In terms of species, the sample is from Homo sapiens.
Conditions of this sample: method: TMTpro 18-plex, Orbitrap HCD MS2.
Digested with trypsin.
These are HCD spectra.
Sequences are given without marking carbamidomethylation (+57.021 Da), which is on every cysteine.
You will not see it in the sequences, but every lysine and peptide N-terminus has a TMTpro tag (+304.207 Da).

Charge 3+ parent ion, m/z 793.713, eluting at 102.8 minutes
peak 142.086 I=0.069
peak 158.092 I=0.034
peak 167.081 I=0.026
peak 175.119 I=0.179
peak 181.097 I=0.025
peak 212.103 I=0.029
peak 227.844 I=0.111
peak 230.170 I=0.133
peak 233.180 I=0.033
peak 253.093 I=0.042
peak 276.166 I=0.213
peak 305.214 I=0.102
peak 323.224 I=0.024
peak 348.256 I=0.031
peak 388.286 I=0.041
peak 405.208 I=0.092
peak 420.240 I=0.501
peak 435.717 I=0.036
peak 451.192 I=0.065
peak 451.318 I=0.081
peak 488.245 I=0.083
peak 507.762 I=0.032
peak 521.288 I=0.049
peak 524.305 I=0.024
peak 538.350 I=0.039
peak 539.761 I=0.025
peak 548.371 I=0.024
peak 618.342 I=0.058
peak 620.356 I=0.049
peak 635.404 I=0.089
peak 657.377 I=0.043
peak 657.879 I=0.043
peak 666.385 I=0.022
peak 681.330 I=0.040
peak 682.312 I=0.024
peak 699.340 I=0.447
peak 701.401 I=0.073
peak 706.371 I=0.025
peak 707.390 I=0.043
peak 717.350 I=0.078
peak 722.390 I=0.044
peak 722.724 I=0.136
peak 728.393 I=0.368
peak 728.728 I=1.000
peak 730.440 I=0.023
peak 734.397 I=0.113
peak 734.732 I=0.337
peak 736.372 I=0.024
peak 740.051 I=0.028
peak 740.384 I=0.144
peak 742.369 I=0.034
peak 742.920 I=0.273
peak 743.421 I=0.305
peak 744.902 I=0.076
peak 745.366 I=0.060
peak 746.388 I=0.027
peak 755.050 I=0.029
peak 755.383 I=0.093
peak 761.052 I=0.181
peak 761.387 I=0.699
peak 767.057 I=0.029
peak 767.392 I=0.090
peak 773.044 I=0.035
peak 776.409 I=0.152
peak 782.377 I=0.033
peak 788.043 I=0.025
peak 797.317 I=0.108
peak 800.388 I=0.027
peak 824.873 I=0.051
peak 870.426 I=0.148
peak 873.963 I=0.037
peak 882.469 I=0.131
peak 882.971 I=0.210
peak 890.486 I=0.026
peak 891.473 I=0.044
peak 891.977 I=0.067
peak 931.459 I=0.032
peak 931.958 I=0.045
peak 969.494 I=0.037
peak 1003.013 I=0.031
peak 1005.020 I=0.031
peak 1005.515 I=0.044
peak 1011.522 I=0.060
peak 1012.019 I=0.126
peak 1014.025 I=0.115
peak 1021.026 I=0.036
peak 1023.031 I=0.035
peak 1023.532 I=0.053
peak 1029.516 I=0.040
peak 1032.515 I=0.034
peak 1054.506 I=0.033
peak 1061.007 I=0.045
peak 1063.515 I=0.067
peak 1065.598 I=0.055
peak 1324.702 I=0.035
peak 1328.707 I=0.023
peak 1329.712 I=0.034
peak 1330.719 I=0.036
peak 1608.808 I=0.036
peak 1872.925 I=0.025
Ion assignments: {"420.240": "b1", "699.340": "y6-98", "743.421": "b8-98(2+) iso1", "742.920": "b8-98(2+)", "276.166": "y2", "761.052": "precursor-98(3+)", "175.119": "y1", "870.426": "b5", "797.317": "y6", "305.214": "intact tag", "405.208": "y3", "488.245": "y4-98", "701.401": "b7(2+)", "451.192": "PTHD internal", "618.342": "b3", "931.958": "y13-98(2+) iso1", "969.494": "b6", "435.717": "b5(2+)", "158.092": "y1-17", "931.459": "y13-98(2+)", "788.043": "precursor-17(3+)", "706.371": "y9-98(2+)"}
Match: DPTHDVKT[+79.9663]PNT[+79.9663]ETR (very strong, 98%)
Mods: phosphorylation on T8 and phosphorylation on T11
Molecular formula: C82[13C]14H159N23[15N]4O38P2
Calculated mass: 2378.1166 Da
Explained intensity: 32%
Backbone bonds with an ion: 9 of 13
Protein match: Cytoskeleton-associated protein 2 (CKAP2, Q8WWK9)
Location: 572-585
Organism: Homo sapiens
Precursor neutral mass: 2378.117 Da
Stretches of unproven order: P2-T3, H4-D5, P9-T11